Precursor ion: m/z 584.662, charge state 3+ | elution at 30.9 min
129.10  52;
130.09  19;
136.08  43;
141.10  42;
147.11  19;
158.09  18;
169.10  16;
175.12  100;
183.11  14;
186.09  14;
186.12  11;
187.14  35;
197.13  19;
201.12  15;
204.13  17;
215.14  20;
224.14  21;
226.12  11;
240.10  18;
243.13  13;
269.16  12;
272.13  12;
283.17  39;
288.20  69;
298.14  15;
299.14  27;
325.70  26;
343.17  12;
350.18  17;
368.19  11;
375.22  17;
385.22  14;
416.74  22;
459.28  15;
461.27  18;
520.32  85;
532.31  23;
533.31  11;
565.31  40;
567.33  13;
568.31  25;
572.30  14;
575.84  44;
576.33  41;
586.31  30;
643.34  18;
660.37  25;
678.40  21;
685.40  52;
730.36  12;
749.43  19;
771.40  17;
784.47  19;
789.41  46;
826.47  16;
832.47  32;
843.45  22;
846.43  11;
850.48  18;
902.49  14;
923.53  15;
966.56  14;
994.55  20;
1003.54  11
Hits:
#1 K(cam)IHEIATIEQANSIK	tentative
#2 (cam)-KIHEIATIEQANSIK	tentative
Organism: Streptomyces peucetius
Peak assignments, assuming the first: {"129.10": "y1-H2O", "130.09": "y1-NH3", "141.10": "b2-H2O^2+", "147.11": "y1", "375.22": "b6^2+", "416.74": "b7-H2O^2+", "461.27": "y4", "532.31": "y5", "565.31": "b4", "643.34": "y6-NH3", "660.37": "y6", "678.40": "b5", "749.43": "b6", "771.40": "y7-H2O", "789.41": "y7", "832.47": "b7-H2O", "850.48": "b7", "902.49": "y8", "1003.54": "y9"}

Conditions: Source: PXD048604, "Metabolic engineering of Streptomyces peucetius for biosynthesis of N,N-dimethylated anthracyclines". Material from Streptomyces peucetius subsp. caesius was analysed. Digest: trypsin. Spectra were recorded on Q Exactive HF using HCD fragmentation.